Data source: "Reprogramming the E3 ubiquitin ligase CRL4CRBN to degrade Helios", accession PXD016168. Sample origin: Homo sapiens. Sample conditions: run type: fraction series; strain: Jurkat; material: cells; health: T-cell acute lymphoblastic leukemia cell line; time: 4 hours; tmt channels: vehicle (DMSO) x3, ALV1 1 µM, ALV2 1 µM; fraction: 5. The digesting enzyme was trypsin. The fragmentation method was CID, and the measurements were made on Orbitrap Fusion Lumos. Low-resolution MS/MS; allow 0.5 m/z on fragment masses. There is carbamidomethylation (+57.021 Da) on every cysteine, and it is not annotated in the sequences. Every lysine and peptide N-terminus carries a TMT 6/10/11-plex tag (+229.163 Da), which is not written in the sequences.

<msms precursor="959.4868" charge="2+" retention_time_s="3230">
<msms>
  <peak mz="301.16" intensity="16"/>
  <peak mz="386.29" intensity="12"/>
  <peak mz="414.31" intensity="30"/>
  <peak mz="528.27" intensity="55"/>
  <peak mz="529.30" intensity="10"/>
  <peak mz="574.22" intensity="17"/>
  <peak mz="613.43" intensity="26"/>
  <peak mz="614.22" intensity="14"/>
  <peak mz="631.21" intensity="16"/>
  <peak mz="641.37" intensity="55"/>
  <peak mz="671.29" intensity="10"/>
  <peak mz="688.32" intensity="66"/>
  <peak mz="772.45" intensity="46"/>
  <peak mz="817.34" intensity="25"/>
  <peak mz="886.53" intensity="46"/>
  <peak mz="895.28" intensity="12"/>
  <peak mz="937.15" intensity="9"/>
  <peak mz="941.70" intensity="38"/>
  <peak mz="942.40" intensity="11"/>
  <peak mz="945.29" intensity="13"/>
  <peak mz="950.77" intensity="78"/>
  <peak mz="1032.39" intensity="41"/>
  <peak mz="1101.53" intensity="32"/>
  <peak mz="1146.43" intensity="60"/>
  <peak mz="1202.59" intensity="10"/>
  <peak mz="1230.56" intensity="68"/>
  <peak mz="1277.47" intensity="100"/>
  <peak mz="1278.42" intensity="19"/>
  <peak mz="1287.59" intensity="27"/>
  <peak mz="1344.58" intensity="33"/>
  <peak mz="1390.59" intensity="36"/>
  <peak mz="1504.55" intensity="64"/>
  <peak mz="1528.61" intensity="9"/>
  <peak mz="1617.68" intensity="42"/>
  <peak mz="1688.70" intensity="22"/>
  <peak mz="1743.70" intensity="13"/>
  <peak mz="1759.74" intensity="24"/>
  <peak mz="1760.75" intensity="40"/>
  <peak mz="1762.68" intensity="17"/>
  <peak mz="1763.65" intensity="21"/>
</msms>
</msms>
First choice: ALNIMNSQEGGPSSQR
Estimated confidence: very high, 99%
Not ruled out: none found
Mods: only the fixed ones
Chemical formula: C75[13C]4H133N24[15N]O28S
Theoretical neutral mass: 1916.9577 Da
Bonds covered: 13 of 15
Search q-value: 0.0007
Source protein: Ena/VASP-like protein (EVL, Q9UI08)
Residues: 108-123
Organism: Homo sapiens
Termini: one end was not made by the enzyme
Fragment ions:
- 574.22: y_5
- 631.21: y_6
- 688.32: y_7
- 817.34: y_8
- 945.29: y_9
- 1032.39: y_10
- 1146.43: y_11
- 1277.47: y_12
- 1390.59: y_13
- 1504.55: y_14
- 1617.68: y_15
- 301.16: b_1
- 414.31: b_2
- 528.27: b_3
- 641.37: b_4
- 772.45: b_5
- 886.53: b_6
- 1101.53: b_8
- 1230.56: b_9
- 1287.59: b_10
- 1344.58: b_11
- 1528.61: b_13
- 1743.70: b_15
- 671.29: y_7-NH3
- 386.29: a_2
- 613.43: a_4
- 1202.59: a_9
- 950.77: parent-H2O 2+
- 529.30: b_3 isotope
- 1278.42: y_12 isotope